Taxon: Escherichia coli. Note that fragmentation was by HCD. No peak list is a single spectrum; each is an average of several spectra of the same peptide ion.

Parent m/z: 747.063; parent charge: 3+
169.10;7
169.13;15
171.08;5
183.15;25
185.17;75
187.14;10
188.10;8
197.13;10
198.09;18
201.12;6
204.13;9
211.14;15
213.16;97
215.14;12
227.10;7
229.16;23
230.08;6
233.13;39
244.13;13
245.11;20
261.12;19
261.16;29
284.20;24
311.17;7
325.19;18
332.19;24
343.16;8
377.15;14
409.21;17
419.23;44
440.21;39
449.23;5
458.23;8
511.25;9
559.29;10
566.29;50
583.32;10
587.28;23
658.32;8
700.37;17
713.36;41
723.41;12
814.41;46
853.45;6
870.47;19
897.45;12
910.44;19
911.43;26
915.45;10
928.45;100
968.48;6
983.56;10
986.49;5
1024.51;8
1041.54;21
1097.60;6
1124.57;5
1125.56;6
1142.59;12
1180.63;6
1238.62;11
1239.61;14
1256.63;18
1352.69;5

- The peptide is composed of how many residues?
  A total of 21 residues.

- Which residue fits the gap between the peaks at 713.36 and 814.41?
  Measured gap 101.05 versus residue mass 101.05: a match to threonine (T).

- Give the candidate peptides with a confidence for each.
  {"VLAPINDFINTLNTFFSAGGK": 0.99}

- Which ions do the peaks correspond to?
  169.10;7 internal AP
169.13;15 unassigned
171.08;5 unassigned
183.15;25 internal PI-CO
185.17;75 a2
187.14;10 internal TL-CO
188.10;8 unassigned
197.13;10 internal TL-H2O
198.09;18 unassigned
201.12;6 unassigned
204.13;9 y2
211.14;15 internal PI
213.16;97 b2
215.14;12 internal TL
227.10;7 unassigned
229.16;23 unassigned
230.08;6 internal ND
233.13;39 unassigned
244.13;13 y3-NH3
245.11;20 unassigned
261.12;19 unassigned
261.16;29 y3
284.20;24 b3
311.17;7 unassigned
325.19;18 internal PIN
332.19;24 y4
343.16;8 internal IND
377.15;14 internal NDF
409.21;17 unassigned
419.23;44 y5
440.21;39 internal PIND
449.23;5 unassigned
458.23;8 unassigned
511.25;9 unassigned
559.29;10 unassigned
566.29;50 y6
583.32;10 unassigned
587.28;23 internal PINDF
658.32;8 unassigned
700.37;17 internal PINDFI
713.36;41 y7
723.41;12 b7
814.41;46 y8
853.45;6 b8-NH3
870.47;19 b8
897.45;12 unassigned
910.44;19 y9-H2O
911.43;26 y9-NH3
915.45;10 unassigned
928.45;100 y9
968.48;6 unassigned
983.56;10 b9
986.49;5 unassigned
1024.51;8 y10-NH3
1041.54;21 y10
1097.60;6 b10
1124.57;5 y11-H2O
1125.56;6 y11-NH3
1142.59;12 y11
1180.63;6 b11-H2O
1238.62;11 y12-H2O
1239.61;14 y12-NH3
1256.63;18 y12
1352.69;5 y13-NH3